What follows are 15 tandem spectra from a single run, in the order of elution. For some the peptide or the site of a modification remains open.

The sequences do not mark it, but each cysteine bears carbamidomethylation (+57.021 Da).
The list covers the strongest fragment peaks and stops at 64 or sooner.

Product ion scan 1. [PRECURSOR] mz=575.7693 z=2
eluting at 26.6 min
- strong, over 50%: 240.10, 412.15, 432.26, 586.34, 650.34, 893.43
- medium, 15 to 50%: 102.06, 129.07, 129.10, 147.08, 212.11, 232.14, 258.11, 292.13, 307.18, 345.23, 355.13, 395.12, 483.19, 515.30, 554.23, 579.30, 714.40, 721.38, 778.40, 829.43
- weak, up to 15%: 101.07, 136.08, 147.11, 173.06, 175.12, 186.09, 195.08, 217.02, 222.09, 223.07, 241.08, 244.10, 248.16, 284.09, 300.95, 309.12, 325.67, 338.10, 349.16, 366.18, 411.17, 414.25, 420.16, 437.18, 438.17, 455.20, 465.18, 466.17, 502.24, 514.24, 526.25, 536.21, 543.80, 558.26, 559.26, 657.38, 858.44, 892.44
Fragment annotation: immonium Q 101.07, a1 102.06, int GA 129.07, int N[Deamidated]G 173.06, y1 175.12, y2 232.14, b2-H2O 240.10, b2-NH3 241.08, int QN[Deamidated] 244.10, b2 258.11, y6²⁺ 325.67, y3 345.23, b3-H2O 355.13, b4-H2O 412.15, y4-H2O 414.25, y4 432.26, b5-H2O 483.19, y10-H2O²⁺ 502.24, y5-CH4SO 515.30, b6-H2O 554.23, y5 579.30, y6-CH4SO 586.34, y6 650.34, y7-CH4SO 657.38, y8-CH4SO 714.40, y7 721.38, y8 778.40, y9-CH4SO 829.43, y9 893.43
Leading candidate: EQN[Deamidated]GAAM[Oxidation]SLGR [0.99]
Precursor mass error: +13.6 ppm; Bond coverage: 9 of 10

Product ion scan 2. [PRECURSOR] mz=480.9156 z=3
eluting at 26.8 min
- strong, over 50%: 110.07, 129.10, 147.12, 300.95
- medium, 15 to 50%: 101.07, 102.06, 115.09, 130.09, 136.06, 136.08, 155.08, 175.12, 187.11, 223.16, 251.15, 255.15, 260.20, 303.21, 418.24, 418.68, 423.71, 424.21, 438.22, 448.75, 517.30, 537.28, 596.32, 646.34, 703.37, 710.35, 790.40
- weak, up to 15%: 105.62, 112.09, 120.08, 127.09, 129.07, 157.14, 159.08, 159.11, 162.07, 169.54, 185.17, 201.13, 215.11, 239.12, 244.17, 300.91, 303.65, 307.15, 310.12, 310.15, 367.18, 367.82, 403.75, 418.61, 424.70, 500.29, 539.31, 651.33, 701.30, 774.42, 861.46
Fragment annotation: a2 101.07, immonium E 102.06, immonium H 110.07, b2 129.07, y1-H2O 129.10, y1-NH3 130.09, y1 147.12, y3 303.21, int ATH 310.15, b4 367.18, y4 418.24, b5 438.22, y5 517.30, b6 537.28, y6 646.34, b7 651.33, y7 703.37, y8 790.40
Leading candidate: GATHAVNSGEVDGVK [0.99]
Precursor mass error: +17.0 ppm; Bond coverage: 11 of 14

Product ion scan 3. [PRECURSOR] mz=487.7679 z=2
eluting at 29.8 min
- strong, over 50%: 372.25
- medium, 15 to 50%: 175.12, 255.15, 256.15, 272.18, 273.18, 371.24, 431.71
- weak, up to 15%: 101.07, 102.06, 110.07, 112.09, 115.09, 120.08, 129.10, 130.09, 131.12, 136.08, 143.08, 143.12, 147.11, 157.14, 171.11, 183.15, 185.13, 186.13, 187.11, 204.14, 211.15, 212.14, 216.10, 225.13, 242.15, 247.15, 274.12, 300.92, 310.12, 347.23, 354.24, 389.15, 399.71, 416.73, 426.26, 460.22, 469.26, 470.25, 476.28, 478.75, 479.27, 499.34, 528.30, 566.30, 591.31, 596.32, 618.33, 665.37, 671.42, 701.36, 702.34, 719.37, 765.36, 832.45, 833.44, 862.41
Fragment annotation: immonium Q 101.07, immonium E 102.06, a2 115.09, y1-H2O 129.10, y1-NH3 130.09, b2 143.08, y1 147.11, y3 347.23, y7²⁺ 416.73, y4 476.28, y5 591.31, y6-H2O 701.36, y6-NH3 702.34, y6 719.37, y7 832.45
Leading candidate: AAIQN[Deamidated]ESIK [0.99]
Precursor mass error: +13.6 ppm; Bond coverage: 6 of 8

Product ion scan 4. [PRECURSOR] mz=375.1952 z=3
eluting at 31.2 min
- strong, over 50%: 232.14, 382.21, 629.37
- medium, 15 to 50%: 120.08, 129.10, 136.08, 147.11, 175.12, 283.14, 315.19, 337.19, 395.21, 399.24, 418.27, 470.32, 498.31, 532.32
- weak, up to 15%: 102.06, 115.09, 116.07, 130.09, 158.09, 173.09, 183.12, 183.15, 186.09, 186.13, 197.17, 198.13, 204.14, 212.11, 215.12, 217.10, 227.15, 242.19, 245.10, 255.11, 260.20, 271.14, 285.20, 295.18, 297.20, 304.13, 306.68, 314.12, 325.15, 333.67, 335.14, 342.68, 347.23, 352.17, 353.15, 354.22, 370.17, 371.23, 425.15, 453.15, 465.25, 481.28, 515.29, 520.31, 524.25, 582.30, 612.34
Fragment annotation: immonium E 102.06, immonium F 120.08, immonium Y 136.08, y1-NH3 158.09, y1 175.12, y2-NH3 215.12, y2 232.14, b2 242.19, b3 371.23, y3 395.21, b5 582.30
Leading candidate: KLEN[Ammonia-loss]NFYGR [0.35] / KLENN[Ammonia-loss]FYGR [0.35]
The peaks do not settle the modification site.

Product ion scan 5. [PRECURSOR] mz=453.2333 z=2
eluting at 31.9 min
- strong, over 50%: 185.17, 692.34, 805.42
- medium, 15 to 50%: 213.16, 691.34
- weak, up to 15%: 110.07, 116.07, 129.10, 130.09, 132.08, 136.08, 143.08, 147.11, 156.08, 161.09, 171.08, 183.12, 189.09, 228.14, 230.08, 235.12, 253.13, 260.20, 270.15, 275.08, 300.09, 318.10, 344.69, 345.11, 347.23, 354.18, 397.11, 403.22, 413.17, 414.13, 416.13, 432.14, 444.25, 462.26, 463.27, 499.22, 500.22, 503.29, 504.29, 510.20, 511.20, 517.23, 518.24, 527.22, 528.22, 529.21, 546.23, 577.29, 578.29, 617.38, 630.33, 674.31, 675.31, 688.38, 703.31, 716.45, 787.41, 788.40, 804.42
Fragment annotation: none made
Leading candidate: unassigned

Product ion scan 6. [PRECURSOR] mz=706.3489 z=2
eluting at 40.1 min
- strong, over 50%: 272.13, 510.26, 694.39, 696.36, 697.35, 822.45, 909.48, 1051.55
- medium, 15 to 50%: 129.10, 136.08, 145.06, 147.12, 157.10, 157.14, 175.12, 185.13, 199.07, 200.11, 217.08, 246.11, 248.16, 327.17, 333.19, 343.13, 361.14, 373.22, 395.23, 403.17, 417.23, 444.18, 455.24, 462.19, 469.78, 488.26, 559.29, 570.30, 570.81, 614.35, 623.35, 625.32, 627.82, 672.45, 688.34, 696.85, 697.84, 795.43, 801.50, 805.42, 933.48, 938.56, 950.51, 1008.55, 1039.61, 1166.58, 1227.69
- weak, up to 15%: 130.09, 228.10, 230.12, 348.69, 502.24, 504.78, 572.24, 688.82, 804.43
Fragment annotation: y1-H2O 129.10, y1-NH3 130.09, b2 145.06, y1 147.12, int AL-CO 157.14, int AL 185.13, int TD-H2O 199.07, int QA 200.11, int TD 217.08, b3-H2O 228.10, int TQ 230.12, b3 246.11, y2 248.16, b4-H2O 343.13, b4 361.14, y3 395.23, b5-H2O 444.18, b5 462.19, y4 510.26, b6-H2O 572.24, y5 623.35, y11-H2O²⁺ 625.32, y6 694.39, prec-NH3²⁺ 697.84, y7-H2O 804.43, y7-NH3 805.42, y7 822.45, y8-NH3 933.48, y8 950.51, y9 1051.55, y10 1166.58
Leading candidate: SGTDTQQALDFTK [0.99]
Precursor mass error: +14.6 ppm; Bond coverage: 11 of 12

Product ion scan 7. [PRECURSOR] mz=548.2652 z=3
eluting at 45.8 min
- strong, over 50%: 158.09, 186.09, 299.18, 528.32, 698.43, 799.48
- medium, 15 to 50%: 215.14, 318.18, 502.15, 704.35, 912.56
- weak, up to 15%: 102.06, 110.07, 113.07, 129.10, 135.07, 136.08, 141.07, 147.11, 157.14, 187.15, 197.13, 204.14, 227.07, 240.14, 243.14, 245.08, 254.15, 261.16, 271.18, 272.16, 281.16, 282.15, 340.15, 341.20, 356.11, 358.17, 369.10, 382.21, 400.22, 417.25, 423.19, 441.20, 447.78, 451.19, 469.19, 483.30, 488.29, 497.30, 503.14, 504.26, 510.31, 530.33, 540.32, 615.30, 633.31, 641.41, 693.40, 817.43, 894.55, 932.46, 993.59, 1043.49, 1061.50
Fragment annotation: none made
Leading candidate: unidentified

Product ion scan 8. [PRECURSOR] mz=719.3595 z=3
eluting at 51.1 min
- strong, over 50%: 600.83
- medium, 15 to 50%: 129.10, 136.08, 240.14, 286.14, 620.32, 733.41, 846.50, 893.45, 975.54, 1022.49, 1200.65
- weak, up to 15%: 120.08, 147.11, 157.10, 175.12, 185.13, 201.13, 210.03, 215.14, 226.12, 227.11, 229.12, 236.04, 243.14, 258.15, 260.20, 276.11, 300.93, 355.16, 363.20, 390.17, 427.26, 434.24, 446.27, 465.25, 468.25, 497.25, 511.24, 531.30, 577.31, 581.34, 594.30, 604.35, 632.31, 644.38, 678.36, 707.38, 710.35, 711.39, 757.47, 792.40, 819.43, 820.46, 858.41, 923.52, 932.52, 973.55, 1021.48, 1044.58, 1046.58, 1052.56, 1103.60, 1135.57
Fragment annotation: y1-H2O 129.10, immonium Y 136.08, y1 147.11, y2 260.20, b2 276.11, int PEY 390.17, y4 446.27, b8²⁺ 511.24, y5 577.31, b5 632.31, y6 678.36, y7 792.40, b7 858.41, y8 893.45, b8 1021.48, y9 1022.49, y10 1135.57
Leading candidate: [Carbamyl]-TMDKLPEYLETNTMADLK [0.80]

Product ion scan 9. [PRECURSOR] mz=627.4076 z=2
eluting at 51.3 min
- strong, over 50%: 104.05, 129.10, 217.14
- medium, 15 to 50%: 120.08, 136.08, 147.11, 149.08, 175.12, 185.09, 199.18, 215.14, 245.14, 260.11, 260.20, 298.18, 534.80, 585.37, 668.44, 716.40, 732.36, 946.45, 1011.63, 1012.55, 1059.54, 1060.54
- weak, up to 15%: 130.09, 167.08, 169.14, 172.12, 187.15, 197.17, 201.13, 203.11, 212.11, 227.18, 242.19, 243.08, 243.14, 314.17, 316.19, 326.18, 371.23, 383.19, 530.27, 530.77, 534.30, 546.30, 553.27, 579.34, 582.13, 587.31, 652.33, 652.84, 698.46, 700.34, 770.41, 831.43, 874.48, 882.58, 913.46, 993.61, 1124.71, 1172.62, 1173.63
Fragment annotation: y1-H2O 129.10, y1-NH3 130.09, y1 147.11, b2 242.19, y2 260.20, b3 371.23, y5 585.37, b6 668.44, y6 698.46, y8 882.58, b9 993.61, y9 1011.63, y10 1124.71
Leading candidate: KIEALIPVELK isolated at M+1 [0.99]
Bond coverage: 7 of 10

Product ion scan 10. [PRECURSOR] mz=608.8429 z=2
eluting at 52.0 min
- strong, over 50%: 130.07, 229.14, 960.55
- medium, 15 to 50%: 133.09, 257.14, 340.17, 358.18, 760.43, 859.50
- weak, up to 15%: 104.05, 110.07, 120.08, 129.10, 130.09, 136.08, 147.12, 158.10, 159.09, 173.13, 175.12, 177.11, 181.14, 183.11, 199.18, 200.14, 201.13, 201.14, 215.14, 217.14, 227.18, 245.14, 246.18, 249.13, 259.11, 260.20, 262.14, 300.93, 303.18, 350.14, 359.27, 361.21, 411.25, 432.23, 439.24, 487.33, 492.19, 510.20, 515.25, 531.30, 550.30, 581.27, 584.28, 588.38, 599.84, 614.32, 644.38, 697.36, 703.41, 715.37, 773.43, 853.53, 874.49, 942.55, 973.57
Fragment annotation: immonium M 104.05, y1-H2O 129.10, y1-NH3 130.09, y1 147.12, int TV-CO 173.13, int TV-H2O 183.11, int TV 201.13, a2 229.14, y2 246.18, b2 257.14, b3-H2O 340.17, b3 358.18, y3 359.27, b4-H2O 439.24, y4 487.33, y5 588.38, prec-H2O²⁺ 599.84, y6 703.41, y7 760.43, y8 859.50, y9-H2O 942.55, y9 960.55
Leading candidate: [Delta:H(2)C(2)]-VMTVGDTQLVK [0.70]

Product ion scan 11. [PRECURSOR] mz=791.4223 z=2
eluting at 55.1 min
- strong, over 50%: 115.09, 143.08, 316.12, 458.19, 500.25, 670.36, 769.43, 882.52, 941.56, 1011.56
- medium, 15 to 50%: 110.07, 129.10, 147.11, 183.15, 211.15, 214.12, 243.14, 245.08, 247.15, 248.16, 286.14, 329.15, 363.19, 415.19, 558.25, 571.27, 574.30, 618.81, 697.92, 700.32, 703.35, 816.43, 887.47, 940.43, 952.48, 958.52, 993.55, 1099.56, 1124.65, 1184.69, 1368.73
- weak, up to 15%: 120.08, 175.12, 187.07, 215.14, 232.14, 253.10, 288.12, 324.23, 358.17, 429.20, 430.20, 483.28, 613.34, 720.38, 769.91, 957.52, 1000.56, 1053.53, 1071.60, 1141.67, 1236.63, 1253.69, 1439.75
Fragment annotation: immonium H 110.07, a1 115.09, y1-H2O 129.10, b1 143.08, y1 147.11, int AD 187.07, b2 214.12, int EI-CO 215.14, int EI 243.14, int DE 245.08, y2 248.16, int HD 253.10, int ADE 316.12, b3 329.15, int DEI 358.17, y3 363.19, int ADEI 429.20, a4 430.20, b4 458.19, y4 500.25, y5 613.34, y6 670.36, b6 700.32, y13²⁺ 720.38, y7 769.43, y8 882.52, y9-H2O 993.55, y9 1011.56, y10 1124.65, y11 1253.69, y12 1368.73, y13 1439.75
Leading candidate: [Carbamyl]-VADEIEIVGIHDTK [0.90]
Precursor mass error: +16.1 ppm; Bond coverage: 13 of 13

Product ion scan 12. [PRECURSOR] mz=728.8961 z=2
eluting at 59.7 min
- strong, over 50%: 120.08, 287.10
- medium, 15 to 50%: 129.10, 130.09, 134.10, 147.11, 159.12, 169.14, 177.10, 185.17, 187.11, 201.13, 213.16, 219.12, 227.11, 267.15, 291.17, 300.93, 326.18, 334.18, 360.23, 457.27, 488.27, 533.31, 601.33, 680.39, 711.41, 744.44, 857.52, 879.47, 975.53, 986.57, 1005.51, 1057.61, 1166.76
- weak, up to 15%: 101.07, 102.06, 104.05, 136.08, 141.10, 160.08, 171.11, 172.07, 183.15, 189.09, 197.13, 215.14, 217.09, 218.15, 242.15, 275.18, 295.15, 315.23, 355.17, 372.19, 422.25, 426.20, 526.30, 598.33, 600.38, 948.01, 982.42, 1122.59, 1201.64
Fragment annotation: immonium E 102.06, y1-H2O 129.10, y1-NH3 130.09, y1 147.11, b2 172.07, y2-NH3 201.13, y2 218.15, b3 287.10, y4 360.23, y8 744.44, y9 857.52, y10 986.57, y11 1057.61
Leading candidate: GNDLAEIEAAIAAAK [0.99]
Precursor mass error: +14.2 ppm; Bond coverage: 9 of 14

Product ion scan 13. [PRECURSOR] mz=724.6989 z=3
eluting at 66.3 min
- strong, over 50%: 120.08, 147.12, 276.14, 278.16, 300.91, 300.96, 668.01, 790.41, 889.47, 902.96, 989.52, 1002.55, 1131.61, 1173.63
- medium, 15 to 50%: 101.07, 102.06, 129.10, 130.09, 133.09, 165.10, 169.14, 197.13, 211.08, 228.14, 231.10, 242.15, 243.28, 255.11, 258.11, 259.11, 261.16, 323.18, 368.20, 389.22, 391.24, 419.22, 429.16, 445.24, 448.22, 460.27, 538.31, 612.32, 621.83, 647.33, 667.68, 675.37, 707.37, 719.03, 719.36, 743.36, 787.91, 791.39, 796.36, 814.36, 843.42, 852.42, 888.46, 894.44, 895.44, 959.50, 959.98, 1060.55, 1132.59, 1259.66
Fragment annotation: immonium Q 101.07, immonium E 102.06, immonium F 120.08, y1-H2O 129.10, y1-NH3 130.09, y1 147.12, int T[Dehydrated]L-CO 169.14, int T[Dehydrated]L 197.13, int VQ 228.14, int TE 231.10, b3 255.11, int QE 258.11, int FI 261.16, y2 278.16, b4 368.20, y3 391.24, y7²⁺ 445.24, y4 538.31, y10-NH3²⁺ 621.83, y17³⁺ 667.68, y17³⁺+i 668.01, y5 675.37, prec-NH3³⁺ 719.03, y13²⁺ 787.91, y6 790.41, b8-H2O 796.36, b8 814.36, y14-H2O²⁺ 843.42, y14²⁺ 852.42, y7 889.47, y15-NH3²⁺ 894.44, b9-H2O 895.44, y15²⁺ 902.96, y16²⁺ 959.50, y8 1002.55, y9 1131.61, y10 1259.66
Leading candidate: NGT[Dehydrated]LTEESVQEIVDHFIMK [0.85]
Precursor mass error: +8.3 ppm; Bond coverage: 16 of 18

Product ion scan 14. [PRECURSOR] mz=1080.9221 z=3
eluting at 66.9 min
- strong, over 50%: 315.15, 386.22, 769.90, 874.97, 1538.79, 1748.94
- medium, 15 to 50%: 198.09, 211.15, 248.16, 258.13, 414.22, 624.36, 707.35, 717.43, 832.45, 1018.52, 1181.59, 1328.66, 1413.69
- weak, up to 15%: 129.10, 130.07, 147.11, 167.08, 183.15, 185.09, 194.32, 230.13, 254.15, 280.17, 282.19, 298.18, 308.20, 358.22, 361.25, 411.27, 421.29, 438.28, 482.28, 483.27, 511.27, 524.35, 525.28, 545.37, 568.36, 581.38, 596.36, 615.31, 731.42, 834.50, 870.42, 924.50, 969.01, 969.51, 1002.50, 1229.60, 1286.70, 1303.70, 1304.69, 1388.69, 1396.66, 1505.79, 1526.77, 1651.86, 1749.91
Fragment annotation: y1-H2O 129.10, y2-NH3²⁺ 130.07, y1 147.11, b6-H2O 483.27, y10²⁺ 615.31, y12²⁺ 707.35, y7 870.42, y17²⁺ 969.01, y17²⁺+i 969.51, b11-H2O 1002.50, y10 1229.60, b14 1303.70, y12-NH3 1396.66, y12 1413.69, y13 1526.77, b30-NH3²⁺ 1538.79
Leading candidate: AGATSLAEFTALGLPSILIPSPYVTNNHQEK isolated at M+1 [0.60]

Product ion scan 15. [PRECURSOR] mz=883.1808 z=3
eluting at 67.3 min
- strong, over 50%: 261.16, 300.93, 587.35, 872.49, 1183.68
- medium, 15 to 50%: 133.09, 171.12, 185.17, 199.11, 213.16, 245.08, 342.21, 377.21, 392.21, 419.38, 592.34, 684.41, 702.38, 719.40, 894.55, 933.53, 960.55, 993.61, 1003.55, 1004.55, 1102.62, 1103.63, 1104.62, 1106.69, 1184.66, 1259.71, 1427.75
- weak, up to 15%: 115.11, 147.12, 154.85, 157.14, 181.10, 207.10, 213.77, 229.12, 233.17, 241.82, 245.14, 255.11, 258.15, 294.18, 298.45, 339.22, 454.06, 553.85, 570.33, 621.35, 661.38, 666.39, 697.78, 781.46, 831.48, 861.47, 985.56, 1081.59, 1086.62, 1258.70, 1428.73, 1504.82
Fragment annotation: y1 147.12, a2 185.17, b2 213.16, int ILD 342.21, y3 377.21, y5-NH3 570.33, y5 587.35, y11²⁺ 592.34, b6-H2O 666.39, b6 684.41, y6 702.38, b7 781.46, y8 872.49, b8 894.55, y17²⁺ 933.53, y9 985.56, b9 993.61, y10 1086.62, b10 1106.69, y11 1183.68, y13 1427.75
Leading candidate: VLLQETPIVILDEPTIGLDPITEK isolated at M+1 [0.90]
Bond coverage: 15 of 23

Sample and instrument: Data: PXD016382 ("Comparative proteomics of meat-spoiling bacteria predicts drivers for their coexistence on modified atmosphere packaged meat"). The sample: material: bacterial cells; medium: meat simulation medium; time: exponential growth phase. Protease used: trypsin. Run on Q Exactive HF-X, fragmented with HCD.